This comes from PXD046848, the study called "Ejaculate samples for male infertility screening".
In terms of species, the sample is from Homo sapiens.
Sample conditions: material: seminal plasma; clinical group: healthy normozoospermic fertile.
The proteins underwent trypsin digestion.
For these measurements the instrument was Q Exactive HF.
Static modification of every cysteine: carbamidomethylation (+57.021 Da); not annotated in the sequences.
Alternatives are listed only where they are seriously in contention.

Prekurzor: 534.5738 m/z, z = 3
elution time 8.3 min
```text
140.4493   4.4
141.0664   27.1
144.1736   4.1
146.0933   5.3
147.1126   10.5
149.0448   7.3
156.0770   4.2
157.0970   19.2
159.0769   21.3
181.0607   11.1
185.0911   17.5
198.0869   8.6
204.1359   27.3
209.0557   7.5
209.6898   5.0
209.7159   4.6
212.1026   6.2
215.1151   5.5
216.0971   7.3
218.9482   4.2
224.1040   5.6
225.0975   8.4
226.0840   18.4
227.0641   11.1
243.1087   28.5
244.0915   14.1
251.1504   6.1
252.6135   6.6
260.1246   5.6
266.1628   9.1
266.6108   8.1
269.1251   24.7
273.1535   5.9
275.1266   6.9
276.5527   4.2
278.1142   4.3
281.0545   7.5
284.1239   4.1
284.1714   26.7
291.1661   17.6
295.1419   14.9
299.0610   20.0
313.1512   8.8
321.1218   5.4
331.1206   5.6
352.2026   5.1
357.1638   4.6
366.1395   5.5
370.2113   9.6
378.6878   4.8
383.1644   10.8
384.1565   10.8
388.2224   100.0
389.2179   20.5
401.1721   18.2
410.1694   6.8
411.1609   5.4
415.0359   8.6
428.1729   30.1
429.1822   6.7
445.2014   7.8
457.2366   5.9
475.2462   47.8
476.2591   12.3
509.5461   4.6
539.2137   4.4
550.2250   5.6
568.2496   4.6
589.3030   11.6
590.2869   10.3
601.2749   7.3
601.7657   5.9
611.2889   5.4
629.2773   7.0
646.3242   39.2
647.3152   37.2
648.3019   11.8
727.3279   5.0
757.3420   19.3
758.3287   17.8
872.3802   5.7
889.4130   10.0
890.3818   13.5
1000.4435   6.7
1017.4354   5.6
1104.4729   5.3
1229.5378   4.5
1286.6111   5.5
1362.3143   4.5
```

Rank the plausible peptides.
GTQNPSQDQGNSPSGK
Reliability: 90%

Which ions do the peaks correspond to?
141.07 [b2-H2O] | 147.11 [y1] | 157.10 [int PS-CO] | 159.08 [b2] | 185.09 [int PS] | 198.09 [int SQ-H2O] | 204.14 [y2] | 212.10 [int NP] | 215.12 [int QN-CO] | 216.10 [int SQ] | 243.11 [int QN] | 244.09 [int QD] | 269.13 [b3-H2O] | 273.15 [y3-H2O] | 291.17 [y3] | 295.14 [int PSQ-H2O] | 313.15 [int PSQ] | 370.21 [y4-H2O] | 378.69 [y8-H2O 2+] | 383.16 [b4-H2O] | 384.16 [b4-NH3] | 388.22 [y4] | 401.17 [b4] | 445.20 [y9 2+] | 457.24 [y5-H2O] | 475.25 [y5] | 589.30 [y6] | 601.27 [y12 2+] | 629.28 [y7-NH3] | 646.32 [y7] | 757.34 [y8-NH3] | 872.38 [y9-NH3] | 889.41 [y9] | 1000.44 [y10-NH3] | 1104.47 [y11]

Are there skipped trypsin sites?
There are none.

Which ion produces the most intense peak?
Ion: y4. m/z: 388.2224. Corresponds to the last 4 residues (PSGK), charge 1+.